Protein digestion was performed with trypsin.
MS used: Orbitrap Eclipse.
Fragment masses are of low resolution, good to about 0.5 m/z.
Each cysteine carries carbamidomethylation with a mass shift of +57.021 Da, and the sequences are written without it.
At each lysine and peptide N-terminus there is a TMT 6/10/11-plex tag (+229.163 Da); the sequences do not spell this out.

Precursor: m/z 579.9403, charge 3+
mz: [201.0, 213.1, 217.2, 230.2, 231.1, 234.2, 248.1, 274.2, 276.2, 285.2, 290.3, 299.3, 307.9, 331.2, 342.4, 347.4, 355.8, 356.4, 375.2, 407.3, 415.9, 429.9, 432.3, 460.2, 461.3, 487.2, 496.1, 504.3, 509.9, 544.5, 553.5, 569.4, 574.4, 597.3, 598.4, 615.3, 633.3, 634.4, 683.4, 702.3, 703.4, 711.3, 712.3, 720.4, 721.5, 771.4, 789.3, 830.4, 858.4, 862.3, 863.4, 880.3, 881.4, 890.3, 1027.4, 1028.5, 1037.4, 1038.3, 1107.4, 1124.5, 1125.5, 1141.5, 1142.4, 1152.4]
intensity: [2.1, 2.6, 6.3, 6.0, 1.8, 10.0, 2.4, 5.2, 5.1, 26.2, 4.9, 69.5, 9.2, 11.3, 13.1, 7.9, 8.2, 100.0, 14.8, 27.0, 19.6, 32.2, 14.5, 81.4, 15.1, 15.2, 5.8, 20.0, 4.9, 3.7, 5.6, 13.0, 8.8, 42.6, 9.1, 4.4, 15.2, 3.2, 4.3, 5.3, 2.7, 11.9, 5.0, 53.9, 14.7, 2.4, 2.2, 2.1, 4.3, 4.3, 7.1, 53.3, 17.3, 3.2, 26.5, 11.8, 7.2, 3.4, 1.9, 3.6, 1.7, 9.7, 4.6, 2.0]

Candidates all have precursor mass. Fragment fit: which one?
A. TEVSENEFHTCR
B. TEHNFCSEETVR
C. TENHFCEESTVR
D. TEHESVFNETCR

Choose B, TEHNFCSEETVR. Matched b and y ions per candidate: 4 for A, 18 for B, 13 for C and 7 for D.

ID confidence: 99%
Fragment assignments: 274.2 -> y2, 299.3 -> b3++, 331.2 -> b1, 356.4 -> b4++, 375.2 -> y3, 429.9 -> b5++, 432.3 -> a2, 460.2 -> b2, 461.3 -> b2 isotope, 487.2 -> y4-NH3, 504.3 -> y4, 509.9 -> b6++, 569.4 -> a3, 597.3 -> b3, 598.4 -> b3 isotope, 615.3 -> y5-H2O, 633.3 -> y5, 634.4 -> y5 isotope, 683.4 -> a4, 711.3 -> b4, 712.3 -> b4 isotope, 720.4 -> y6, 721.5 -> y6 isotope, 830.4 -> a5, 858.4 -> b5, 862.3 -> y7-H2O, 863.4 -> y7-NH3, 880.3 -> y7, 881.4 -> y7 isotope, 1027.4 -> y8, 1028.5 -> y8 isotope, 1124.5 -> y9-NH3, 1125.5 -> y9-NH3 isotope, 1141.5 -> y9, 1142.4 -> y9 isotope